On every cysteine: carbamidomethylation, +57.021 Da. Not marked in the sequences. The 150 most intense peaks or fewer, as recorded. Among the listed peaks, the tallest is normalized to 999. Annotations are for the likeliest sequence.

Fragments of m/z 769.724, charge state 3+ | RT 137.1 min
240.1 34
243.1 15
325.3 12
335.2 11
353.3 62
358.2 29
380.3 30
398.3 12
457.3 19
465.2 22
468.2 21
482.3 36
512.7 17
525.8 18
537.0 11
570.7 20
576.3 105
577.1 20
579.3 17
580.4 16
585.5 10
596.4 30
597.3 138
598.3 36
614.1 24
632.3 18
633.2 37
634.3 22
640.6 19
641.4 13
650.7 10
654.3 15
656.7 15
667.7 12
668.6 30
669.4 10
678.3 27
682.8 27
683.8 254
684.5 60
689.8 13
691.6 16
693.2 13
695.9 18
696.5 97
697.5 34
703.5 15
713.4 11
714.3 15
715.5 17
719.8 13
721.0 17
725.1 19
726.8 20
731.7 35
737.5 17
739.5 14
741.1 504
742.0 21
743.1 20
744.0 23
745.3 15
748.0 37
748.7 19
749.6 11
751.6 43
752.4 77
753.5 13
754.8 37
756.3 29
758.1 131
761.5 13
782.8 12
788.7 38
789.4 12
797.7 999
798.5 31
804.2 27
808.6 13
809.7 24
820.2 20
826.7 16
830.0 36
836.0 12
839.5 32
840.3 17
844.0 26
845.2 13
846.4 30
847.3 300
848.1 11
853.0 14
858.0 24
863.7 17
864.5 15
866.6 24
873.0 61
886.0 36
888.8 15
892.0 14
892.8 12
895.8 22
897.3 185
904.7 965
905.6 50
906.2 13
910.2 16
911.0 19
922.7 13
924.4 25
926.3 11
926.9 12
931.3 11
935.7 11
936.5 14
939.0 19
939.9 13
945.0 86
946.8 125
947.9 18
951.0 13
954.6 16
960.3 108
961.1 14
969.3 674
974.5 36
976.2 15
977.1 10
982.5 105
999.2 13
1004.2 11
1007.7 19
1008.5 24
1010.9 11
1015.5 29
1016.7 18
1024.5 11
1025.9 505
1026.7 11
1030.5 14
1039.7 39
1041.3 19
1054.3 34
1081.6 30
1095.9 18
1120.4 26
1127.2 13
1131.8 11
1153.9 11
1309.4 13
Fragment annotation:
576.3: y9++
683.8: y11++ +TL
741.1: y12++ +D
797.7: y13++ +L
847.3: y14++ +V
904.7: y15++ +D
969.3: y16++ +E
1025.9: y17++ +L
380.3: y3-NH3+
752.4: y6-NH3+
960.3: y16-H2O++
240.1: b2-H2O+
353.3: b3-H2O+
597.3: b5-H2O+
924.4: b8-H2O+
946.8: b16-H2O++
753.5: y6-NH3+ 13C
Leading candidate: EQLEDVLDTLTDR[Label:13C(6)15N(4)]EENVLR[Label:13C(6)15N(4)]
Chance of being right: 99%
Elemental formula: C83[13C]12H159N19[15N]8O38
Theoretical neutral mass: 2306.1505 Da
Share of listed intensity explained: 61%
Cleavages seen: 8 of 18
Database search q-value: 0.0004
Protein: RNA polymerase sigma factor SigA (sigA, P0A0I8)
Precursor neutral mass: 2306.150 Da
Order taken from the database: E1-Q2, T9-L10, T11-R19

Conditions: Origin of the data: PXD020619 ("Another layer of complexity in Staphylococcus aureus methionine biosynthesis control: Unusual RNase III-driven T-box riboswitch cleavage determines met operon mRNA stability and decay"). The specimen is from Staphylococcus aureus subsp. aureus str. Newman. The protein sample was treated with trypsin for digestion. The experiment used CID for fragmentation. MS2 resolution: low (0.5 m/z tolerance).